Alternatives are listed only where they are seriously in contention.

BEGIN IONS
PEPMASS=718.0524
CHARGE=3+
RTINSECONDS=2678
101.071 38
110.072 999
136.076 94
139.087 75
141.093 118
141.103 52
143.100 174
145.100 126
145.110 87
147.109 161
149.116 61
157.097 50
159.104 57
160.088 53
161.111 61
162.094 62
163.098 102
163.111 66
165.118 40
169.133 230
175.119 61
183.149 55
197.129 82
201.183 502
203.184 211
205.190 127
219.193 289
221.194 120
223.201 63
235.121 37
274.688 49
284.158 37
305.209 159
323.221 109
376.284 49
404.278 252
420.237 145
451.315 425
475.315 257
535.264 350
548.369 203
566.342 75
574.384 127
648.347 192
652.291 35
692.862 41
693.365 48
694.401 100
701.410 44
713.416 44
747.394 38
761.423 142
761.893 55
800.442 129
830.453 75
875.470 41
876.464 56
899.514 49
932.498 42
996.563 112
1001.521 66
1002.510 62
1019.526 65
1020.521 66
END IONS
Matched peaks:
451.315 → y1 +K(+304.21)
566.342 → y2 +D
713.416 → y3 +F
800.442 → y4 +S
899.514 → y5 +V
996.563 → y6 +P
420.237 → b1 +(+304.21)-D
535.264 → b2 +D
648.347 → b3 +I
875.470 → b5 +LN
932.498 → b6 +G
1019.526 → b7 +S
1001.521 → b7-H2O
284.158 → internal PVS
110.072 → H immonium
305.209 → tag ion
1020.521 → b7 13C
Leading candidate: (+304.21)-DDILNGSHPVSFDK(+304.21)
ID confidence: 99%
Modified residues: an iTRAQ 8-plex tag on the N-terminus and an iTRAQ 8-plex tag on K14; Calculated mass: 2151.1422 Da; Precursor mass error: -3.2 ppm; Intensity explained: 37%; Cleavages seen: 12 of 13; Source protein: Talin-1 (TLN1, Q9Y490); Location: 221-234; Protein's organism: Homo sapiens; Order not fixed by the main ion series: L4-N5

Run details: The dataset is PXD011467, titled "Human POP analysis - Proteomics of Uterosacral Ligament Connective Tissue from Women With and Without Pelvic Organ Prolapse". The origin of the sample is Homo sapiens. The protease here was trypsin. The spectra were recorded on Q Exactive.